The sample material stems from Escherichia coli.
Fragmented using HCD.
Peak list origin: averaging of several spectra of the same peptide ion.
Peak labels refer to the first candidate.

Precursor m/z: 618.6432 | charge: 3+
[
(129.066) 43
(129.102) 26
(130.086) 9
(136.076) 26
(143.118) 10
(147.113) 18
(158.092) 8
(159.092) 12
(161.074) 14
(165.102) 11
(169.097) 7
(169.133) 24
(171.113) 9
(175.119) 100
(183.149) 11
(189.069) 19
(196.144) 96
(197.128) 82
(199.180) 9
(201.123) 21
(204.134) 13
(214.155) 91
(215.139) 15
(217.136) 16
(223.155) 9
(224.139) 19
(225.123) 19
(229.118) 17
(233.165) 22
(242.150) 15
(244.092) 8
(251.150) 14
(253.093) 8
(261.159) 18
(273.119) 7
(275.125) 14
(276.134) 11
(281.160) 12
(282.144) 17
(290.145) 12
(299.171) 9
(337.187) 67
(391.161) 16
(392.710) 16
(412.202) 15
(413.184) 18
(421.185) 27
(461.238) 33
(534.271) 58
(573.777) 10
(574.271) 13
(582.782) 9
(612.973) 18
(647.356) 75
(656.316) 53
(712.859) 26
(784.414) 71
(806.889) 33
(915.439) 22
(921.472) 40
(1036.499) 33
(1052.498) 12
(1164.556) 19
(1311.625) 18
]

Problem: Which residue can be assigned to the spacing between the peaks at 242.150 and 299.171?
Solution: The distance between the peaks is 57.021, which fits the residue mass of glycine (G), 57.021.

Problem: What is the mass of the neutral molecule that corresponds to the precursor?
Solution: It comes to 1852.908 Da, via (m/z − 1.00728) × 3.

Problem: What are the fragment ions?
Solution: 175.12 is y1, 214.16 is a2, 647.36 is y5, 784.41 is y6, 534.27 is y4, 656.32 is y10++, 921.47 is y7, 461.24 is y7++, 806.89 is y13++, 1036.50 is y8, 421.19 is y3, 712.86 is y11++, 233.17 is int. IF-CO, 915.44 is b8-H2O, 224.14 is b2-H2O, 225.12 is b2-NH3, 189.07 is int. GM, 1164.56 is y9, 261.16 is int. IF, 413.18 is b4-NH3, 612.97 is precursor-NH3+++, 1311.63 is y10, 282.14 is b3-NH3, 392.71 is y6++, 391.16 is int. FQD, 242.15 is b2, 412.20 is b4-H2O, 251.15 is int. HL, 161.07 is int. GM-CO, 275.13 is int. HH, 574.27 is y9-NH3++, 1052.50 is b9-H2O, 290.15 is y2, 281.16 is b3-H2O, 276.13 is int. FQ, 573.78 is y9-H2O++, 143.12 is int. IG-CO, 582.78 is y9++, 299.17 is b3, 171.11 is int. IG, 223.16 is int. HL-CO, 244.09 is int. QD, 158.09 is y1-NH3, 253.09 is int. DH, 273.12 is y2-NH3

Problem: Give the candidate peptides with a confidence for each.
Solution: QIGMIFQDHHLLMDR [99%]

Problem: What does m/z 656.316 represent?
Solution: The peak at m/z 656.316 belongs to y10++, i.e. the last 10 residues (FQDHHLLMDR), charge 2+.

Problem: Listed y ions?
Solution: y1, y2, y3, y4, y5, y6, y7, y8, y9, y10, y11 and y13.

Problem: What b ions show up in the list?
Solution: b2 and b3.